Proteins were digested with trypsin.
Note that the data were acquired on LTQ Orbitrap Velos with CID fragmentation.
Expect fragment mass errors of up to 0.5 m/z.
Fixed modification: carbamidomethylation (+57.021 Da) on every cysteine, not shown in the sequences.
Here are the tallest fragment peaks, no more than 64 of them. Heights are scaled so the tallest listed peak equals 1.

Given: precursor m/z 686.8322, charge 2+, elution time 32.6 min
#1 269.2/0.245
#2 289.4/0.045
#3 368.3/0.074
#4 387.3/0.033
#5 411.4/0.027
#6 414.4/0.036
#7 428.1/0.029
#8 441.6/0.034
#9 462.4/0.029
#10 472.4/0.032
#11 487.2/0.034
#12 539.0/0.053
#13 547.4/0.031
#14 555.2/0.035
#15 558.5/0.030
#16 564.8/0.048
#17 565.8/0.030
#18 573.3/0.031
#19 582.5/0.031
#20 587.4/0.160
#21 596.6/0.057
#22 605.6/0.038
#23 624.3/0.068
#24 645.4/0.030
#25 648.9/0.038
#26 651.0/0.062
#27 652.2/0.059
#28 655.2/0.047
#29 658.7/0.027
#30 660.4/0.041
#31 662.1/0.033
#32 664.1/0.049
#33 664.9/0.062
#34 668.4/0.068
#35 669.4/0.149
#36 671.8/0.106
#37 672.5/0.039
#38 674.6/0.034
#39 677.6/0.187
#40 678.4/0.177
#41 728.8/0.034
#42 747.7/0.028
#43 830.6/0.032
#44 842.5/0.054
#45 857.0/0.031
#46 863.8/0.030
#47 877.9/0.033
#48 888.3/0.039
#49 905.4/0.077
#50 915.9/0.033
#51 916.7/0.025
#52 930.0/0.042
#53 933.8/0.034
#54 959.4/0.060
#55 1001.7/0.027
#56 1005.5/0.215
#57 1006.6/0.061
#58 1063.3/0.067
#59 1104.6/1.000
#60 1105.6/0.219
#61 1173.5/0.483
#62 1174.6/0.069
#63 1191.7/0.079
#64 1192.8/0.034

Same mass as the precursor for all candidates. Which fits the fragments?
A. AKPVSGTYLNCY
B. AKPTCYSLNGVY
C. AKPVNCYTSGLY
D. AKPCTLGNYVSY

Answer D: AKPCTLGNYVSY.

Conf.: very strong
Assignments: {"y2 +SY": 269.2, "y3 +V": 368.3, "y5 +NY": 645.4, "y10": 1173.5, "b8": 842.5, "b9 +Y": 1005.5, "b10 +V": 1104.6, "b11 +S": 1191.7, "parent-H2O^2": 677.6, "b9+i": 1006.6, "b10+i": 1105.6, "b11+i": 1192.8}